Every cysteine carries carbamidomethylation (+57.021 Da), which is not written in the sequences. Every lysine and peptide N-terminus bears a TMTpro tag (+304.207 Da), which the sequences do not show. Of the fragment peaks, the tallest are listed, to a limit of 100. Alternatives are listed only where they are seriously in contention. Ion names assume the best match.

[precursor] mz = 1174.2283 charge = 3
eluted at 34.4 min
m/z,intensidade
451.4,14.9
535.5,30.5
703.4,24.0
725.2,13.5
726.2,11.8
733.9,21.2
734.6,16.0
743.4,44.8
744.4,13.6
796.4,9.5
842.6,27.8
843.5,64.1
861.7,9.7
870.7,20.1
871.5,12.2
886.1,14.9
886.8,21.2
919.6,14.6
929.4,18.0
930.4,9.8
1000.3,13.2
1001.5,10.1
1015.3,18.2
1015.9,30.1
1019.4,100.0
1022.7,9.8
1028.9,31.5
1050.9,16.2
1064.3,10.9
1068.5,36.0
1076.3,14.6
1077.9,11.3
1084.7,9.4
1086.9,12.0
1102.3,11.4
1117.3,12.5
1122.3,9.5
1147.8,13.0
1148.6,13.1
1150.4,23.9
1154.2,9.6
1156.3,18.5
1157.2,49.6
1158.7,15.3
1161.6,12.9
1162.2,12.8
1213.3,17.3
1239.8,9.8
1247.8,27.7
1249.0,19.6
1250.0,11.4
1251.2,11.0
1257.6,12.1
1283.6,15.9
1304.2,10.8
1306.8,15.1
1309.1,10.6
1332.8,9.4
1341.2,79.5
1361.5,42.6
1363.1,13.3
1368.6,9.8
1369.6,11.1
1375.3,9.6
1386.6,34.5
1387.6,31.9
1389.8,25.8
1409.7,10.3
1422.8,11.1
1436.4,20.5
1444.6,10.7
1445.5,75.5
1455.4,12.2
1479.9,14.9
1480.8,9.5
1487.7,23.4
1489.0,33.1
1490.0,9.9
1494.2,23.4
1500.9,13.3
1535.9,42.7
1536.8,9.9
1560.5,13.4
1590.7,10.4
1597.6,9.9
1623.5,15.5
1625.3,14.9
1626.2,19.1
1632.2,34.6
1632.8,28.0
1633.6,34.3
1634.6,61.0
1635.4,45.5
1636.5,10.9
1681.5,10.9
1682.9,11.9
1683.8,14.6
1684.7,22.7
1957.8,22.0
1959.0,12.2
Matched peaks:
- y(15)^2, 1019.4
- y(23)^2, 1445.5
- y(3), 743.4
- b(25)^2, 1535.9
- y(21)^2, 1361.5
- y(16)^2, 1068.5
- b(10), 1386.6
- b(10) 13C, 1387.6
- b(2), 535.5
- b(13)^2, 842.6
- b(21)-H3PO4^2, 1247.8
- b(23)^2, 1389.8
- b(4), 703.4
- y(13)-H3PO4^2 or b(14)^2, 870.7
- y(5), 929.4
- b(20)^2, 1213.3
- y(1), 451.4
- b(13), 1683.8
- y(13)^2, 919.6
- y(3) 13C, 744.4
- b(7), 1000.3
- y(18)-H3PO4^2 or b(19)-H2O^2, 1147.8
- b(9), 1257.6
- y(12)-H3PO4, 1682.9
- b(10)-NH3, 1369.6
- y(22)^2, 1409.7
- b(7) 13C, 1001.5
- y(5) 13C, 930.4
- b(10)-H2O, 1368.6
Candidate peptides:
* TEPAPAEEQEPAEGTDQARLS[Phospho]ADYEK - firm
Modifications: phosphorylation on S21; Formula: C134[13C]14H233N34[15N]4O58P; Precursor mass error: +2.6 ppm; Intensity explained: 36%; Bond coverage: 13 of 25; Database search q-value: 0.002; Taxon: Mus musculus; Observed mass: 3519.663 Da; Residues whose order the peaks leave open: T1-E2, A6-E7, E8-Q9, A12-E13, G14-L20, A22-D23, Y24-E25

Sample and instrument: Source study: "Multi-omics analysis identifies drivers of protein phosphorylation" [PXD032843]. Organism: Mus musculus. Recorded for this sample: strain: Collaborative Cross strains (mixed in multiplex); material: kidney; treatment: fasted 6 hours; extract: Fe-NTA phosphopeptide enrichment; multiplexed samples: male and female mice of 58 Collaborative Cross strains plus pooled reference. Proteins were cut into peptides with Lys-C. The experiment used CID for fragmentation. The fragment scans are low resolution (about ±0.5 m/z).